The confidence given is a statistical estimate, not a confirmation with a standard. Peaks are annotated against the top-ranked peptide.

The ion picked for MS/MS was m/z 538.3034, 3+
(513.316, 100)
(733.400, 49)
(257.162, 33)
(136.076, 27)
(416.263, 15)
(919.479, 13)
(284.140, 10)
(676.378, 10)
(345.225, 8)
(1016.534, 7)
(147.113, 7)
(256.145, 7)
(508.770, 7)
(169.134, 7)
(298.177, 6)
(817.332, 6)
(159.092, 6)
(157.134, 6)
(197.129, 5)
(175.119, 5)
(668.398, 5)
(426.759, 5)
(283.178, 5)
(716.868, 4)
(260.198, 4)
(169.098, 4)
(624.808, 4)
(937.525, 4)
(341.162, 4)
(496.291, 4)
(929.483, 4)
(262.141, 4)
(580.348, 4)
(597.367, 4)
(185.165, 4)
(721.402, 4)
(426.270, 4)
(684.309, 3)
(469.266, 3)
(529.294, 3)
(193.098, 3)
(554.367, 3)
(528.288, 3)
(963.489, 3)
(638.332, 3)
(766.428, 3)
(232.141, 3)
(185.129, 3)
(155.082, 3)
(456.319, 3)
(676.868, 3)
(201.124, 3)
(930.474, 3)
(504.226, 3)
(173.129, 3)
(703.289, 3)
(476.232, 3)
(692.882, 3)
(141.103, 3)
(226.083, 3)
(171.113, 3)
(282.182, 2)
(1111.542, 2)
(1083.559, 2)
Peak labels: 175.119: y1+ | 232.141: y2+ | 345.225: y3+ | 416.263: y4+ | 513.316: y5+ | 257.162: y5++ | 676.378: y6+ | 733.400: y7+ | 919.479: y8+ | 1016.534: y9+ | 508.770: y9++ | 721.402: y13++ | 597.367: b5+ | 937.525: b8+ | 469.266: b8++ | 496.291: y5-NH3+ | 283.178: b2-NH3+ | 580.348: b5-NH3+ | 1083.559: b9-NH3+ | 141.103: internal-PA-CO | 157.134: internal-AL-CO | 169.098: internal-PA | 169.134: internal-PV-CO | 171.113: internal-LG | 173.129: internal-VT-CO | 185.129: internal-AL | 197.129: internal-PV | 201.124: internal-VT | 256.145: internal-PW-CO | 282.182: internal-PAL | 284.140: internal-PW | 298.177: internal-PVT | 341.162: internal-PWG | 426.270: internal-KPVT | 504.226: internal-PWGY | 638.332: internal-PVTPWG | 136.076: immonium Y | 159.092: immonium W
Suggested sequence: [Carbamyl]-KKPVTPWGYPALGR [0.80]; or K[Carbamyl]KPVTPWGYPALGR [0.05]
Too few site-determining ions to place the modification firmly.

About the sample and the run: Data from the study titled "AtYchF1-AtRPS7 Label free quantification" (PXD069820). Sample source (organism): Arabidopsis thaliana. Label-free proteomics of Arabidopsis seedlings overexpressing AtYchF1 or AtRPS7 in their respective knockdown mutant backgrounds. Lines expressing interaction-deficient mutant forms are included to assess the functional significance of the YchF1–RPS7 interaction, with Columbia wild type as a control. Recorded for this sample: material: whole seedlings; time: 11 days old. Digest: trypsin. Instrument: Orbitrap Fusion Lumos, HCD.